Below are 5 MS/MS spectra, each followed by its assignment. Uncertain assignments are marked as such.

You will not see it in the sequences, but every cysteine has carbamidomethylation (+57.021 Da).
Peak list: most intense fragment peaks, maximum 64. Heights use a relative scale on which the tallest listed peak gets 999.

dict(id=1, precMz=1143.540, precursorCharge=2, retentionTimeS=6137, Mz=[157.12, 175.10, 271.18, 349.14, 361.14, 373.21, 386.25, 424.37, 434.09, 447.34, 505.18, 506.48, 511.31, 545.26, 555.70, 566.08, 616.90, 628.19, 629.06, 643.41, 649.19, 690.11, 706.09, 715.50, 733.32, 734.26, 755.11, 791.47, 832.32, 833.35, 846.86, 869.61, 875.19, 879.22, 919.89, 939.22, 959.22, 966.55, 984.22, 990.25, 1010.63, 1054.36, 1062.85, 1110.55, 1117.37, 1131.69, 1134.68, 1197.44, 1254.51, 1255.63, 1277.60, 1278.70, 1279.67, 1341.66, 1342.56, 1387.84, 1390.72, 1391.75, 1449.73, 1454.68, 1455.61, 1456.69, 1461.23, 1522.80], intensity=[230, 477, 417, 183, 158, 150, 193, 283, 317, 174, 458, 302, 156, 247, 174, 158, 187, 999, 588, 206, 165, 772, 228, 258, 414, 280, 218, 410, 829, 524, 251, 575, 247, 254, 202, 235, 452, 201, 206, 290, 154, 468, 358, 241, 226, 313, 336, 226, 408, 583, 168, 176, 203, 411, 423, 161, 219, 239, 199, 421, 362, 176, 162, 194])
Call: [Acetyl]-DLYANNVLSGGTTM[Oxidation]YPGIADR (good)
PTMs: acetylation on the N-terminus and oxidation on M14; Calculated mass: 2285.0634 Da
Assigned peaks: 157.12 [y1-H2O], 175.10 [y1], 271.18 [b2], 361.14 [y3], 434.09 [b3], 505.18 [b4], 628.19 [y6], 733.32 [b6], 791.47 [y7], 832.32 [b7], 833.35 [b7 isotope], 1134.68 [parent-H2O²⁺], 1197.44 [y11], 1254.51 [y12], 1341.66 [y13], 1342.56 [y13 isotope], 1454.68 [y14], 1455.61 [y14 isotope]

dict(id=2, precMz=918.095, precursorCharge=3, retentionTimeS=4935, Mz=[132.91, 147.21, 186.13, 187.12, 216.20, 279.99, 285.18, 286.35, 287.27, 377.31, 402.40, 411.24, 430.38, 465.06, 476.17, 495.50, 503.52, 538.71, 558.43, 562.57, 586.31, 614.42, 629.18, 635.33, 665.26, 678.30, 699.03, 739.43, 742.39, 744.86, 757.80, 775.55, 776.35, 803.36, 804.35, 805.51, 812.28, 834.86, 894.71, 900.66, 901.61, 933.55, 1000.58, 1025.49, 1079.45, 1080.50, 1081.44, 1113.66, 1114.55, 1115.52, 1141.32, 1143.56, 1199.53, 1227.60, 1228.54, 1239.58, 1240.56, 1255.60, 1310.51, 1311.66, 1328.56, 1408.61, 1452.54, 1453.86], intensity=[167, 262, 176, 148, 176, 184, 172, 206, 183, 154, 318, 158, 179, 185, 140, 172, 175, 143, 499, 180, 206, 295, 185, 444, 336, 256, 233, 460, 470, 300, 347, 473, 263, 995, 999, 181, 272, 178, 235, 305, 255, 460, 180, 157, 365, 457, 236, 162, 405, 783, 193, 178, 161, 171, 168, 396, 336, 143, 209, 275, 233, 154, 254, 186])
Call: AYHEQLSVADITNACFEPANQM[Oxidation]VK (tentative); else AYHEQLSVADITNACFEPSNQMVK (speculative)
Assigned peaks (first sequence): 147.21 [y1], 402.40 [y7²⁺], 465.06 [b8²⁺], 614.42 [b11²⁺], 629.18 [b5], 635.33 [y5], 665.26 [b12²⁺], 742.39 [b6], 757.80 [b14²⁺], 803.36 [y7], 894.71 [y23³⁺], 1079.45 [y9], 1114.55 [b10], 1227.60 [b11], 1239.58 [y10], 1240.56 [y10 isotope], 1310.51 [y11], 1311.66 [b12-NH3], 1328.56 [b12]

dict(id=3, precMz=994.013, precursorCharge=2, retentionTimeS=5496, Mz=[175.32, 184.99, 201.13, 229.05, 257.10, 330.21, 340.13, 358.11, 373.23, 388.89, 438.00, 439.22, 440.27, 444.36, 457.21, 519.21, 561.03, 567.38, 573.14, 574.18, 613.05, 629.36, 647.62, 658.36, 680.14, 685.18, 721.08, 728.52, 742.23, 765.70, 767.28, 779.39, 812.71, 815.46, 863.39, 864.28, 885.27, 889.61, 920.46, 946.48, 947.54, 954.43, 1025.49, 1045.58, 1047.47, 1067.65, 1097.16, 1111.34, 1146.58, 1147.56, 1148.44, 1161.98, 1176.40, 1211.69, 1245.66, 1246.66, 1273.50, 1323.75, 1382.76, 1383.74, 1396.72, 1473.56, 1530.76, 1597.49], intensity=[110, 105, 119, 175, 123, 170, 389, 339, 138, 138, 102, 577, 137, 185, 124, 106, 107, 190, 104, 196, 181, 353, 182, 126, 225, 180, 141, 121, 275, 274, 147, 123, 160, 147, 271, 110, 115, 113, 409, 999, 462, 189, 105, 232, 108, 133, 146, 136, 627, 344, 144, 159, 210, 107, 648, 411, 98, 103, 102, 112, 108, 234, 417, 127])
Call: [Acetyl]-DVTVGDIVTVGECRPLSK (good)
PTMs: acetylation on the N-terminus; Calculated mass: 1986.0092 Da; Protein's organism: Danio rerio
Assigned peaks: 229.05 [a2], 257.10 [b2], 330.21 [a3 or y3-NH3], 340.13 [b3-H2O], 358.11 [b3], 439.22 [b4-H2O], 440.27 [b4-H2O isotope], 444.36 [y4], 457.21 [b4], 629.36 [b6], 680.14 [y12²⁺], 728.52 [y13-H2O²⁺], 742.23 [b7], 815.46 [y15²⁺], 946.48 [y8], 947.54 [y8 isotope], 1045.58 [y9], 1146.58 [y10], 1147.56 [y10 isotope], 1245.66 [y11], 1246.66 [y11 isotope], 1530.76 [y14]

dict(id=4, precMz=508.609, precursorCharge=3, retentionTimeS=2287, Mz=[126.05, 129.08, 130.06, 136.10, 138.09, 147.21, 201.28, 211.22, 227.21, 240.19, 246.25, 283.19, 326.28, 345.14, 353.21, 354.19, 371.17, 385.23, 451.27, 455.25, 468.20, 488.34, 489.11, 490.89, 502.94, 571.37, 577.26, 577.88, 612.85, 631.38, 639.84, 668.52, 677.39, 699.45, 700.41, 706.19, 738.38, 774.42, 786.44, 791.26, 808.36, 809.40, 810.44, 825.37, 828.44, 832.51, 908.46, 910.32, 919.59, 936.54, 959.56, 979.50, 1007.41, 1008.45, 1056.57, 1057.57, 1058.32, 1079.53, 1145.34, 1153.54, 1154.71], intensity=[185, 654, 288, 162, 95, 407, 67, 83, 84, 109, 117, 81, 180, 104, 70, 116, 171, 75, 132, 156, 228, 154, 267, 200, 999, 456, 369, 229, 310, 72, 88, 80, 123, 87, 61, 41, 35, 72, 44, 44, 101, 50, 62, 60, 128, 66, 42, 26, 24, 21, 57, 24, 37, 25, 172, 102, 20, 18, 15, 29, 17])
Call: [Acetyl]-KEAPPMEKPEVVK (good)
PTMs: acetylation on the N-terminus; Calculated mass: 1522.8065 Da; Protein's organism: Danio rerio
Assigned peaks: 129.08 [y1-H2O], 147.21 [y1], 246.25 [y2], 283.19 [b5²⁺ or b2-NH3], 345.14 [y3], 353.21 [b3-H2O], 354.19 [b3-NH3], 371.17 [b3], 385.23 [y10³⁺], 451.27 [b4-NH3], 468.20 [b4], 502.94 [parent-H2O³⁺], 571.37 [y5], 577.26 [y10²⁺], 612.85 [y11²⁺], 639.84 [b11²⁺], 668.52 [y12-H2O²⁺], 677.39 [y12²⁺], 699.45 [y6], 808.36 [b7-NH3], 809.40 [b7-NH3 isotope], 810.44 [y7-H2O], 825.37 [b7], 828.44 [y7], 959.56 [y8], 1056.57 [y9], 1057.57 [y9 isotope], 1153.54 [y10], 1154.71 [y10 isotope]

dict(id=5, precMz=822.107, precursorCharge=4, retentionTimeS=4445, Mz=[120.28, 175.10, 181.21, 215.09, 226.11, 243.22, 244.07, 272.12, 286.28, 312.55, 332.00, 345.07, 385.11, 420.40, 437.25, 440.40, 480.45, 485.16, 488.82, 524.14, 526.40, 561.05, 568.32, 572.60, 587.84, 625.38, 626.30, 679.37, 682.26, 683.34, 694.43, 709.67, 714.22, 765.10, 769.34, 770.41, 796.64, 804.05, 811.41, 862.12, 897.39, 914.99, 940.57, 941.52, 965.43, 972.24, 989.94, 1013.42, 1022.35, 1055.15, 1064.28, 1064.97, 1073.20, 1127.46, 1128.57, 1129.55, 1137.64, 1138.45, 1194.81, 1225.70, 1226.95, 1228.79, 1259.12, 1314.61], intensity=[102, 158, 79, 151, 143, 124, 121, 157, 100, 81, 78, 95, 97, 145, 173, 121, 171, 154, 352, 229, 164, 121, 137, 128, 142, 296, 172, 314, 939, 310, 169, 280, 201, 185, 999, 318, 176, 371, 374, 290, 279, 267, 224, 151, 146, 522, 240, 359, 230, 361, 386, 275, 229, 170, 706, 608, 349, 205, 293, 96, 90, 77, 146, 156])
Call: MTVAHM[Oxidation]WFDNQIHEADTTENQSGTSFDR via the M+1 peak (fair); else MTVAHMW[Oxidation]FDNQIHEADTTENQSGTSFDR via the M+1 peak (speculative)
Assigned peaks (first sequence): 175.10 [y1], 215.09 [b2-H2O], 272.12 [y2-H2O], 332.00 [b3], 385.11 [b4-H2O or y7²⁺], 437.25 [y3], 524.14 [y4], 568.32 [b9²⁺], 625.38 [b10²⁺ or y5], 679.37 [y18³⁺], 682.26 [y6], 683.34 [y6 isotope], 765.10 [y14²⁺], 769.34 [y7], 770.41 [y7 isotope], 897.39 [y8], 972.24 [b16²⁺], 1013.42 [b17-H2O²⁺], 1022.35 [b17²⁺], 1073.20 [b18²⁺], 1128.57 [b19-H2O²⁺], 1137.64 [b19²⁺], 1194.81 [b20²⁺]

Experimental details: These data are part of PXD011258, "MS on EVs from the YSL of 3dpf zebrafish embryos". Organism of origin: Danio rerio. Embryos dissociated with collagenase I; exosomes isolated from supernatant by ultracentrifugation; GFP-trap enrichment; nanoLC C18 100 min gradient on Orbitrap Fusion, HCD with ion trap MS2. The protease used was trypsin. The fragmentation method was HCD, and the measurements were made on LTQ Orbitrap. Expect fragment mass errors of up to 0.5 m/z.